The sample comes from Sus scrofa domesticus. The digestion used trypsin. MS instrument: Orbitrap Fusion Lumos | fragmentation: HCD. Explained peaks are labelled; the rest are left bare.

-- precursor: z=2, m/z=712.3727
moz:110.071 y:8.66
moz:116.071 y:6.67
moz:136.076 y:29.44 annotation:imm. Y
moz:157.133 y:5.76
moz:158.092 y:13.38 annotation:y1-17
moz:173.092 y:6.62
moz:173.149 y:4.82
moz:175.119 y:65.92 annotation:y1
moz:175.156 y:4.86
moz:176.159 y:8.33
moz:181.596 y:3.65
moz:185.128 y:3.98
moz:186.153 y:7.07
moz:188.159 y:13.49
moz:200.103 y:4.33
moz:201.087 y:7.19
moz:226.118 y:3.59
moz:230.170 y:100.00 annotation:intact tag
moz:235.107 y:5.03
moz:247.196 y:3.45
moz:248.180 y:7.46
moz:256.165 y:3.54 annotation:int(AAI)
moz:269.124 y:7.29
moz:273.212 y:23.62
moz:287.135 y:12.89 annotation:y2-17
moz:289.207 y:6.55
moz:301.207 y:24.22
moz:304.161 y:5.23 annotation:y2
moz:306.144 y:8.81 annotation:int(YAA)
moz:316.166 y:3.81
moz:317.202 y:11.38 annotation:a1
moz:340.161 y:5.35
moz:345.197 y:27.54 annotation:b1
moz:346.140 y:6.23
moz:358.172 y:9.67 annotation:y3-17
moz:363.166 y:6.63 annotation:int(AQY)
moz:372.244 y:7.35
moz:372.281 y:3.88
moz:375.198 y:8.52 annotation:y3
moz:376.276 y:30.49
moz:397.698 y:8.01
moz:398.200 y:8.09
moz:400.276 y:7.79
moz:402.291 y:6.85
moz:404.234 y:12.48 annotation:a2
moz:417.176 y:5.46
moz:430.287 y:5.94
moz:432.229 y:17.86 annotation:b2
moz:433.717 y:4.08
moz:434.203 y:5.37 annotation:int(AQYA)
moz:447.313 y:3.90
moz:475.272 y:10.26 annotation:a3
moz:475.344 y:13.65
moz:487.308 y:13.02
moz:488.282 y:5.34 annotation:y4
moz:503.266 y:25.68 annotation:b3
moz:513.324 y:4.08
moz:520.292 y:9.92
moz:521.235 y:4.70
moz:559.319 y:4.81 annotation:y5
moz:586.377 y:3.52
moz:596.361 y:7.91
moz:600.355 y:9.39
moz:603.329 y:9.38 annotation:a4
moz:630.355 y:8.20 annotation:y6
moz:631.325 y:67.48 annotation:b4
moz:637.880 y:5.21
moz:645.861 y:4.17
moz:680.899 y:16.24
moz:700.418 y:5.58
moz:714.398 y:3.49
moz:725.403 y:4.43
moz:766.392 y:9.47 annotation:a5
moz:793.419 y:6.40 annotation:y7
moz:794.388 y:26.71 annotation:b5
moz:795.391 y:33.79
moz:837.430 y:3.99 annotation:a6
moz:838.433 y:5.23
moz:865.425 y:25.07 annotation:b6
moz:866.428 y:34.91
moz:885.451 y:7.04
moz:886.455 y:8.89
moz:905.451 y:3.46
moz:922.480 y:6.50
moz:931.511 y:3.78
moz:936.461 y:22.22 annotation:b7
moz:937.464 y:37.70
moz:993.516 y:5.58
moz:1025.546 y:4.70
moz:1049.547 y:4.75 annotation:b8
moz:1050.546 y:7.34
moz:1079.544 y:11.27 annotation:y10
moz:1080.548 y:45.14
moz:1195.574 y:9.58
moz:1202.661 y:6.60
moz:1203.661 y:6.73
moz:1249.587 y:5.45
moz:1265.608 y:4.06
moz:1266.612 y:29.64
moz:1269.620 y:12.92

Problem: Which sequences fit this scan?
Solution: (+229.16)-DSAQYAAIAER
Certainty: 99%

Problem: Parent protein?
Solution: NudC domain-containing protein 1 (A0A8D1LG94), residues 372 to 382 (not unique: other genes encoding it, 7).

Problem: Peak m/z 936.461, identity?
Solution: The peak at m/z 936.461 is b7: the first 7 residues (DSAQYAA), charge 1+.

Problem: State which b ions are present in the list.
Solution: b1, b2, b3, b4, b5, b6, b7 and b8.